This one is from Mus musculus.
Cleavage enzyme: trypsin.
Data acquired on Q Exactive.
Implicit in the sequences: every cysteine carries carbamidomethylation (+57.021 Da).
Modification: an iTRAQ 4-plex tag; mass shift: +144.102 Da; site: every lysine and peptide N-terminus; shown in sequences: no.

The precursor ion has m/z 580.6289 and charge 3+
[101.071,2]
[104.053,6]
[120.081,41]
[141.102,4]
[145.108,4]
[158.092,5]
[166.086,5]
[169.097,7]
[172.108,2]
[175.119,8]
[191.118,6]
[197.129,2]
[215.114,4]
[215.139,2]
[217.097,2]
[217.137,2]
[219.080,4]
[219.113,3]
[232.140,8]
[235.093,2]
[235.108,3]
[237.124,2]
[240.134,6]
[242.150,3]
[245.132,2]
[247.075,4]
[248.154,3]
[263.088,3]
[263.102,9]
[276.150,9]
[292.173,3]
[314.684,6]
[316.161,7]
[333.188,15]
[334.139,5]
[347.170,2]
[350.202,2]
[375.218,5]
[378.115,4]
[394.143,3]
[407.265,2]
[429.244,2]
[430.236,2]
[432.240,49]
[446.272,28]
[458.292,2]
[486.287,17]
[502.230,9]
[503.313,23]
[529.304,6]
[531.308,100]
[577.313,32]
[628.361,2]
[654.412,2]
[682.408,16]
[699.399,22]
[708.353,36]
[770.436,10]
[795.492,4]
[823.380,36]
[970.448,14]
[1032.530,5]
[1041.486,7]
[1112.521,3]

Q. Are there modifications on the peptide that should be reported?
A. Nope.

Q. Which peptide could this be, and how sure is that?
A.
1. MVGVPAAFDMMLTGR	99%

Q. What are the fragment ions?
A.
175.12 y1
232.14 y2
333.19 y3
446.27 y4
577.31 y5
708.35 y6
823.38 y7
970.45 y8
1041.49 y9
1112.52 y10
276.15 b1
375.22 b2
432.24 b3
531.31 b4
628.36 b5
699.40 b6
770.44 b7
1032.53 b9
158.09 y1-NH3
215.11 y2-NH3
316.16 y3-NH3
429.24 y4-NH3
248.15 a1
503.31 a4
141.10 int PA-CO
169.10 int PA
191.12 int AF-CO
197.13 int VP
215.14 int LT
217.14 int ML-CO
219.08 int DM-CO
219.11 int AF
235.09 int MM-CO
235.11 int FD-CO
240.13 int PAA
245.13 int ML
247.08 int DM
263.09 int MM
263.10 int FD
334.14 int AFD
378.12 int DMM
394.14 int FDM
502.23 int PAAFD
104.05 imm(M)
120.08 imm(F)
145.11 cleaved tag

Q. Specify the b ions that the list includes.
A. b1, b2, b3, b4, b5, b6, b7 and b9.

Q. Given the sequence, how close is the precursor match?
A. The expected m/z is 580.6303, making the error -2.4 ppm.

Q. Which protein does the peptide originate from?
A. Trifunctional enzyme subunit alpha, mitochondrial (Hadha, Q8BMS1), residues 191 to 205.

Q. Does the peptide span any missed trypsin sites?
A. No missed sites.